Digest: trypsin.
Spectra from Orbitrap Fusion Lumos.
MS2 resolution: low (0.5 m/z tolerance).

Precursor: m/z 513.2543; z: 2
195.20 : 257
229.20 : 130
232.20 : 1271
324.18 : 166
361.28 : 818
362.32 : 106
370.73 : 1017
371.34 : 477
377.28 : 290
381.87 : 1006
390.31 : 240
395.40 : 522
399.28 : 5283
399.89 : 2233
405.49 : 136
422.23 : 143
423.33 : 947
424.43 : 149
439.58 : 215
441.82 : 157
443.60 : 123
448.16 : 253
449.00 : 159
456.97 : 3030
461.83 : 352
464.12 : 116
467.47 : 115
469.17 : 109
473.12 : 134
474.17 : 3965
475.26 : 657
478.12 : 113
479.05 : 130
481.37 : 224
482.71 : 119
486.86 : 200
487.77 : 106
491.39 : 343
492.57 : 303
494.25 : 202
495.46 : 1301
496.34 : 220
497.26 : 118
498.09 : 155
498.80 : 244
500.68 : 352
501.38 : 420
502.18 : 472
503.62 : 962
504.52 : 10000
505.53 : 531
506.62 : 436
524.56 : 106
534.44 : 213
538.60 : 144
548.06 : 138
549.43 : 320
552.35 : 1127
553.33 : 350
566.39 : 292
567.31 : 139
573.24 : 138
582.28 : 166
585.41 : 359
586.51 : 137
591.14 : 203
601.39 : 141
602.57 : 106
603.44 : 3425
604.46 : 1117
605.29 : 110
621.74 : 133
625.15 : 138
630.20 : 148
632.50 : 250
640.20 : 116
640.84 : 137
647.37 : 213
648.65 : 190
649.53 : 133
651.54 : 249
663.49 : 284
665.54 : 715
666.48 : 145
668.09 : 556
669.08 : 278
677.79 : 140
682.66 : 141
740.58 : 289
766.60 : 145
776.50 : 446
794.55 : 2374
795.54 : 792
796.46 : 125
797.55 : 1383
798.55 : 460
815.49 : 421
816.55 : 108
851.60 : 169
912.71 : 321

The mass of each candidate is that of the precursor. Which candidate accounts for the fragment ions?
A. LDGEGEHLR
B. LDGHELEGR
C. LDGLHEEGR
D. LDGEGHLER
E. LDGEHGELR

It's B: LDGHELEGR. b and y ions with a match: 9 for A, 16 for B, 12 for C, 9 for D and 10 for E.

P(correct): 99%
Fragment annotation:
| m/z | ion |
|---|---|
| 232.20 | y2 |
| 361.28 | y3 |
| 362.32 | y3 isotope |
| 370.73 | y6++ |
| 399.28 | y7++ |
| 423.33 | b4 |
| 424.43 | b4 isotope |
| 456.97 | y8++ |
| 504.52 | precursor-H2O++ |
| 534.44 | b5-H2O |
| 552.35 | b5 |
| 553.33 | b5 isotope |
| 585.41 | y5-H2O |
| 586.51 | y5-H2O isotope |
| 603.44 | y5 |
| 604.46 | y5 isotope |
| 647.37 | b6-H2O |
| 665.54 | b6 |
| 666.48 | b6 isotope |
| 740.58 | y6 |
| 776.50 | b7-H2O |
| 794.55 | b7 |
| 795.54 | b7 isotope |
| 797.55 | y7 |
| 798.55 | y7 isotope |